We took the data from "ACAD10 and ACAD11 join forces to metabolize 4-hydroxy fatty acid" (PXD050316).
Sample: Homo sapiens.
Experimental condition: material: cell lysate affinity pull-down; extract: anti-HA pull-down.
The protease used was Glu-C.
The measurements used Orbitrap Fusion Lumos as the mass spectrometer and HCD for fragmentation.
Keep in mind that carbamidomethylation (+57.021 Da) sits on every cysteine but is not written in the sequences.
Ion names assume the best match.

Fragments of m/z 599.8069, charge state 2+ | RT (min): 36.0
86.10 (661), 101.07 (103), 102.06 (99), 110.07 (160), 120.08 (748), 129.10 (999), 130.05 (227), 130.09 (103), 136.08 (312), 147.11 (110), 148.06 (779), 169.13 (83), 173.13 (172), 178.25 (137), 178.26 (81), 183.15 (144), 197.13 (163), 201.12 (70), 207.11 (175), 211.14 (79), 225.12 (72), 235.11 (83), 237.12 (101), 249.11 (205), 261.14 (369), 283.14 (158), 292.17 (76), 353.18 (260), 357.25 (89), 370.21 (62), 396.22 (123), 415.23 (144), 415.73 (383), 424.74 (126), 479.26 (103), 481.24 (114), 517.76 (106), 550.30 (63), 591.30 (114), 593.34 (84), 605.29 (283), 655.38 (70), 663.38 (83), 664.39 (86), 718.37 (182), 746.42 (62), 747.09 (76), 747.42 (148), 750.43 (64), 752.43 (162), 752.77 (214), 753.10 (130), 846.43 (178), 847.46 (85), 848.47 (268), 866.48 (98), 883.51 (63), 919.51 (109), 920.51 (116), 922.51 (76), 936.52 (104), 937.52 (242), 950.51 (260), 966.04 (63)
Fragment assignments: y1 (148.06) | y2 (249.11) | y5 (605.29) | y6 (718.37) | y7 (846.43) | b2 (225.12) | b3 (353.18) | b4 (481.24) | b6 (750.43) | b8 (950.51) | y1-H2O (130.05) | b2-H2O (207.11) | b9-NH3++ (517.76) | a2 (197.13) | a8 (922.51) | precursor-NH3++ (591.30) | int(LQQ) (370.21) | imm(L/I) (86.10) | imm(Q) (101.07) | imm(E) (102.06)
Suggested sequence: [-17.0265]-QLQQIRAETE
Confidence in the match: 99%
Other contenders: none close
Modifications: cyclisation to pyroglutamate on the N-terminus
Cleavages seen: 7 of 9
Protein match: Keratin, type I cytoskeletal 10 (KRT10, P13645)
Observed mass: 1197.599 Da
Stretches of unproven order: Q1-L2, A7-E8